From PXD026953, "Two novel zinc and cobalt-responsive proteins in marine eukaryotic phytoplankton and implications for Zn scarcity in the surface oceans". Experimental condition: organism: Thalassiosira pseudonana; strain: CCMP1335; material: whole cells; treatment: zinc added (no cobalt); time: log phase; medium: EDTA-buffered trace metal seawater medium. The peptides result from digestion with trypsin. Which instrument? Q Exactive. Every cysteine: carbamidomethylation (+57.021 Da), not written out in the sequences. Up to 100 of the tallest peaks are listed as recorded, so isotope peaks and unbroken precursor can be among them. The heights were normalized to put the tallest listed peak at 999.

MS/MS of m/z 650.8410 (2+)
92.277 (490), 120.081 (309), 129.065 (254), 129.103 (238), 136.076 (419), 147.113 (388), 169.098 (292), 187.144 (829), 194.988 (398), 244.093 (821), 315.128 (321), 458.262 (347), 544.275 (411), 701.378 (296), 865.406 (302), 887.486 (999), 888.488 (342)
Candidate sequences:
* AGDAVSVTAAPDVK - very high, 99%
Calculated monoisotopic mass: 1299.6670 Da
Explained intensity: 58%
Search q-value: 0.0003
Source protein: Cell division cycle protein 48 (cdc48-2, B8C2N8)
Position in protein: 186-199
Observed mass: 1299.667 Da
Stretches of unproven order: A1-G2, S6-V7, T8-A10, P11-V13
Assigned peaks: 147.11: y1, 458.26: y4, 701.38: y7, 887.49: y9, 129.07: b2, 244.09: b3, 315.13: b4, 129.10: y1-H2O, 169.10: AP internal, 888.49: y9 isotope